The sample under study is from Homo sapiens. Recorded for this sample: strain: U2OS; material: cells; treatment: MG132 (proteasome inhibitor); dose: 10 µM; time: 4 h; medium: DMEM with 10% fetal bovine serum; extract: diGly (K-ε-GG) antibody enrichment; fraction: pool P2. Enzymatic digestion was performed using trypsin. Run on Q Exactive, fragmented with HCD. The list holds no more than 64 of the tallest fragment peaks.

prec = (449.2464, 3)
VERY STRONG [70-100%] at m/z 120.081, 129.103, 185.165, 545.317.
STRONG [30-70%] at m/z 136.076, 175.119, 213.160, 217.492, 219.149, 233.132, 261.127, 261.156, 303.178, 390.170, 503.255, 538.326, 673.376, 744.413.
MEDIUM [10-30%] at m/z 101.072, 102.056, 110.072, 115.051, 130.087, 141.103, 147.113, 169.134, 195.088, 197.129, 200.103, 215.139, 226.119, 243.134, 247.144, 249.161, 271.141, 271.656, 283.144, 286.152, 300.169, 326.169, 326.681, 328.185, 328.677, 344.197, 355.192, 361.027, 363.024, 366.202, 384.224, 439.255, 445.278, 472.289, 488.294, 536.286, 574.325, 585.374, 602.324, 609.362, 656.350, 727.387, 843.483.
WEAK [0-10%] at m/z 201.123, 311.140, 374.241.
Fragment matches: y(1) +R (175.12); y(2) +Q (303.18); y(3) +K[GG] (545.32); y(4) +Q (673.38); y(5) +A (744.41); y(6) +V (843.48); b(2) +M[Oxidation]L (261.13); b(3) +E (390.17); b(4) +L (503.26); b(5) +V (602.32); y(2)-NH3 (286.15); y(4)-NH3 (656.35); y(4)-NH3(2+) (328.68); y(5)-NH3 (727.39); b(2)-CH4SO (197.13); b(4)-CH4SO (439.26); b(5)-CH4SO (538.33); b(6)-CH4SO (609.36); a(2) (233.13); a(5) (574.33); immonium Q (101.07); immonium E (102.06)
Proposed sequence: M[Oxidation]LELVAQK[GG]QR (99%)
Monoisotopic mass: 1344.7184 Da
Error: -0.7 ppm
Matched intensity: 40%
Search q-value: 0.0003
Protein match: UBX domain-containing protein 1 (UBXN1, Q04323)
Position in protein: 98-107